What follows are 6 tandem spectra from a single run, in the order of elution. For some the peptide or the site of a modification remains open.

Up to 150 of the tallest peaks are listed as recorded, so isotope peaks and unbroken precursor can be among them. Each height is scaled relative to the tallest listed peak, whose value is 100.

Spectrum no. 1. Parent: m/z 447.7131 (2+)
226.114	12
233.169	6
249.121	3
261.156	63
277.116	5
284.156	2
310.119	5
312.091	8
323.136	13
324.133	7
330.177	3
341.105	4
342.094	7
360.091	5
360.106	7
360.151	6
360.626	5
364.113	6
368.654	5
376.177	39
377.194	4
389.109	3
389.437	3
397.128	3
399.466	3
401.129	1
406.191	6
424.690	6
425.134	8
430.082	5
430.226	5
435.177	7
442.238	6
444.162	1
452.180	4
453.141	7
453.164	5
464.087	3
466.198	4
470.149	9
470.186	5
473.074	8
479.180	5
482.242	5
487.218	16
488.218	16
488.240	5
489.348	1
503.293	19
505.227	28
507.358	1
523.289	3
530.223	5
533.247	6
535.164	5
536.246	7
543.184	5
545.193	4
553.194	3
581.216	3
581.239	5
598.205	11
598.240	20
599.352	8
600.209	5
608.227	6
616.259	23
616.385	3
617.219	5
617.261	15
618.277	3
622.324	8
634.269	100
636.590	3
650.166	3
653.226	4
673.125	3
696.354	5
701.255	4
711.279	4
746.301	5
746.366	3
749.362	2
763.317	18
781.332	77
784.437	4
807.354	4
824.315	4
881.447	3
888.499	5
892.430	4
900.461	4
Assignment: LFEENN(deam)K
Conf.: 50%
Competing matches: LFEEN(deam)NK 45%
Same sequence; the site is what is uncertain.
Peaks accounted for (best match): 376.177 y3 +NN(deam)K | 505.227 y4 +E | 634.269 y5 +E | 781.332 y6 +F | 261.156 b2 +LF | 487.218 y4-H2O | 763.317 y6-H2O | 616.259 b5-NH3 | 233.169 a2 | 249.121 int FE-CO | 277.116 int FE | 617.261 b5-NH3 13C

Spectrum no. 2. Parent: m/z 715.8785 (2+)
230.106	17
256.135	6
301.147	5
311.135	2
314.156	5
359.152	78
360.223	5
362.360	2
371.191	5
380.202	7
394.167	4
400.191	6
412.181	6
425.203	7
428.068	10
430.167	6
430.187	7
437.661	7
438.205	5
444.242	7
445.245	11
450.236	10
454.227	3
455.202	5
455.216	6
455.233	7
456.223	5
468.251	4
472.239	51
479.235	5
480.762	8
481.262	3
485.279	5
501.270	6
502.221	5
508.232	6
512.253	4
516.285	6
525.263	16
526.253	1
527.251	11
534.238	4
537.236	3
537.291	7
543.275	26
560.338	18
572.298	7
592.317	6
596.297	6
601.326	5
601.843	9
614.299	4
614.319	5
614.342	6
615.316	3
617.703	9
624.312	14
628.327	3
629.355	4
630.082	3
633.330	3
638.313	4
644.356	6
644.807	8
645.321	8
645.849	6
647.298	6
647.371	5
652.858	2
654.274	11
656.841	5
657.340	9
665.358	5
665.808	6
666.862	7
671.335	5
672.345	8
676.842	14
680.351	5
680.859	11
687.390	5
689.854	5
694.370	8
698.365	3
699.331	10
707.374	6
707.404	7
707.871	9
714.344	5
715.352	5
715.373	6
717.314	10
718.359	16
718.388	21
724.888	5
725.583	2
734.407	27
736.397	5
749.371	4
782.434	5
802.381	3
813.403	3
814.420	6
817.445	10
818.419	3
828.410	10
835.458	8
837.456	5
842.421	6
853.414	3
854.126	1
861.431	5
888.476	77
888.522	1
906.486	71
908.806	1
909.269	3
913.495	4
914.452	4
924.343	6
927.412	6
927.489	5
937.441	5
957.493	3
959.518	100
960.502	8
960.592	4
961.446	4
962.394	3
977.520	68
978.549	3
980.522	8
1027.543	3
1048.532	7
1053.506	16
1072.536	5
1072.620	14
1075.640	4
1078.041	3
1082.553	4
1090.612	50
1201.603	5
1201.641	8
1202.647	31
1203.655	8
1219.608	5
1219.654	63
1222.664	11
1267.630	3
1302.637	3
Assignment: TQEIAAT(-h2o)SSTVNVK
Conf.: 65%
Competing matches: T(-h2o)QEIAATSSTVNVK 25%
Same sequence; the site is what is uncertain.
Peaks accounted for (best match): 360.223 y3 +NVK | 560.338 y5 +TV | 647.371 y6 +S | 734.407 y7 +S | 817.445 y8 +T(-h2o) | 888.476 y9 +A | 959.518 y10 +A | 1072.620 y11 +I | 1201.641 y12 +E | 601.326 y12++ | 665.358 y13++ +Q | 359.152 b3 +TQE | 472.239 b4 +I | 543.275 b5 +A | 614.319 b6 +A | 629.355 y6-H2O | 592.317 y12-H2O++ | 656.841 y13-NH3++ | 454.227 b4-H2O | 455.216 b4-NH3 | 525.263 b5-H2O | 526.253 b5-NH3 | 596.297 b6-H2O | 853.414 b9-H2O | 1053.506 b11-H2O | 1267.630 b13-NH3 | 444.242 a4 | 707.374 prec-NH3++ | 371.191 int QEI | 707.871 prec-NH3++ 13C

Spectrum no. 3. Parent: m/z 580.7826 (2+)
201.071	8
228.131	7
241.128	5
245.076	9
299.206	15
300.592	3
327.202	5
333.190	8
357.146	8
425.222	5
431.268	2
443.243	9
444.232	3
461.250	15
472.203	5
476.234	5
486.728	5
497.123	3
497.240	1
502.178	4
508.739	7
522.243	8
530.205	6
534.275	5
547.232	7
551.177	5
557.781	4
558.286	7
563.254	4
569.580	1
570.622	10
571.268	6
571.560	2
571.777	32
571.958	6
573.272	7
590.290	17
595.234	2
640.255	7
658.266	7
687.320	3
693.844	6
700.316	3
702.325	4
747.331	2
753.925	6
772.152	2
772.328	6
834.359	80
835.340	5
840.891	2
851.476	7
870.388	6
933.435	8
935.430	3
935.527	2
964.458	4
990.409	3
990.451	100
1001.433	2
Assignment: GIGVDEEQWK
Conf.: 99%
Competing matches: n/a
Molecular formula: C51H77N13O18
Calculated monoisotopic mass: 1159.5510 Da
Backbone bonds with an ion: 6 of 9
Peaks accounted for: 333.190 y2 +WK | 461.250 y3 +Q | 590.290 y4 +E | 834.359 y6 +DE | 933.435 y7 +V | 990.451 y8 +G | 228.131 b3 +GIG | 327.202 b4 +V | 571.268 b6 +DE | 700.316 b7 +E | 573.272 y4-NH3 | 486.728 y8-H2O++ | 299.206 a4 | 571.777 prec-H2O++ | 245.076 int DE | 502.178 int DEEQ

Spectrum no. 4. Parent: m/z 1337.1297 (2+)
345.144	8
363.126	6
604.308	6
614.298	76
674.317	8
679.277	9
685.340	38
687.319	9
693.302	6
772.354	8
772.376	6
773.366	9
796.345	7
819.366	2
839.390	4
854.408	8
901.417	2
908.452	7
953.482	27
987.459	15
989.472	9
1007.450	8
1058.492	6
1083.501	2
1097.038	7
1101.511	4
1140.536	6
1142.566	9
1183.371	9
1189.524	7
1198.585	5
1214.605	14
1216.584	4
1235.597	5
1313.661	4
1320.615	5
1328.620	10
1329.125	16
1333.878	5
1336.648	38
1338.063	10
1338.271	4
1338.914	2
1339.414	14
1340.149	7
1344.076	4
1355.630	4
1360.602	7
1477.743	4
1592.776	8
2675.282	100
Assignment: unassigned

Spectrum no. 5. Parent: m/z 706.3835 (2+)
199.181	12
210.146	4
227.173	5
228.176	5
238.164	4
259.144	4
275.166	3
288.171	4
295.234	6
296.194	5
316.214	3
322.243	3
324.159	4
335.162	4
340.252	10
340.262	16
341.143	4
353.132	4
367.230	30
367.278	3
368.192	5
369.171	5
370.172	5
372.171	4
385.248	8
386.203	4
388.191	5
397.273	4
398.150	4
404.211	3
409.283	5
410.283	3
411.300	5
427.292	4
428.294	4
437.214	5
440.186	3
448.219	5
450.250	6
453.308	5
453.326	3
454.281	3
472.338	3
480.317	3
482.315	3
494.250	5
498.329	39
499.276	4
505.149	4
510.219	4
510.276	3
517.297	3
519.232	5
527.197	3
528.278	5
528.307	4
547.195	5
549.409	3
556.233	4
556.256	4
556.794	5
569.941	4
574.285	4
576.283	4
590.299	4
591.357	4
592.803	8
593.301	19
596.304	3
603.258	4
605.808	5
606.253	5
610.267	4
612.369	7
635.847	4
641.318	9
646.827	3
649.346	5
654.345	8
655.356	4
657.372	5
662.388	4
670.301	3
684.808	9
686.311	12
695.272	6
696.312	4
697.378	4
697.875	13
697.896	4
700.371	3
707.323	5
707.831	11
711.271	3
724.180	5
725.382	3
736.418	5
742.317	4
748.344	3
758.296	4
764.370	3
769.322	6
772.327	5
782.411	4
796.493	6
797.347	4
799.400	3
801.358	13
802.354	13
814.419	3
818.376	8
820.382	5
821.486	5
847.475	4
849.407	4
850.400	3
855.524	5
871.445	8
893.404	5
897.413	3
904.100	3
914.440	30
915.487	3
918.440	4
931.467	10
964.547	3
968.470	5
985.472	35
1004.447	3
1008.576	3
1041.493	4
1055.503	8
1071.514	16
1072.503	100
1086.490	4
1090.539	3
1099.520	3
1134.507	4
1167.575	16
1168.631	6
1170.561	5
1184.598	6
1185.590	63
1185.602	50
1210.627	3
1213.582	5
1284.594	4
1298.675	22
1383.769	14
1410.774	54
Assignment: LLLSAIN(-nh3)NWEQK
Conf.: 35%
Competing matches: LLLSAINN(-nh3)WEQK 35%
Same sequence; the site is what is uncertain.
Peaks accounted for (best match): 275.166 y2 +QK | 404.211 y3 +E | 590.299 y4 +W | 801.358 y6 +N(-nh3)N | 914.440 y7 +I | 985.472 y8 +A | 1072.503 y9 +S | 1185.590 y10 +L | 593.301 y10++ | 1298.675 y11 +L | 227.173 b2 +LL | 340.262 b3 +L | 427.292 b4 +S | 498.329 b5 +A | 386.203 y3-H2O | 897.413 y7-NH3 | 1167.575 y10-H2O | 641.318 y11-NH3++ | 322.243 b3-H2O | 409.283 b4-H2O | 480.317 b5-H2O | 199.181 a2 | 697.378 prec-H2O++ | 697.875 prec-NH3++ | 802.354 y6 13C

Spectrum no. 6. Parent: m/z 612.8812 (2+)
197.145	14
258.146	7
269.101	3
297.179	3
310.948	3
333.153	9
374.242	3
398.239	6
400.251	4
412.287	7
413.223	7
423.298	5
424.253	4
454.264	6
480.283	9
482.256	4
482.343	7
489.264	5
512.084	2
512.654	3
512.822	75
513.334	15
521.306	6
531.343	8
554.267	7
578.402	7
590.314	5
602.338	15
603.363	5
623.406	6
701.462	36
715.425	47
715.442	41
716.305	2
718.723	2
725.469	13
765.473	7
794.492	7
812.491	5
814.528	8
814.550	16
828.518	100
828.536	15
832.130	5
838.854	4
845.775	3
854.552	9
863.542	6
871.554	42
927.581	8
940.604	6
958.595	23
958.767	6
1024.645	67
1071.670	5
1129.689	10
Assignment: SLPVILIDGGLK
Conf.: 99%
Competing matches: n/a
Molecular formula: C57H101N13O16
Calculated monoisotopic mass: 1223.7489 Da
Backbone bonds with an ion: 7 of 11
Peaks accounted for: 374.242 y4 | 489.264 y5 +D | 602.338 y6 +I | 715.442 y7 +L | 828.518 y8 +I | 927.581 y9 +V | 1024.645 y10 +P | 512.822 y10++ | 623.406 b6 | 423.298 int LPVI

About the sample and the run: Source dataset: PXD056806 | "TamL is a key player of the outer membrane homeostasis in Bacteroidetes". Material from Flavobacterium johnsoniae was analysed. Recorded for this sample: medium: CYE medium. The digesting enzyme was trypsin. Instrument = timsTOF Pro.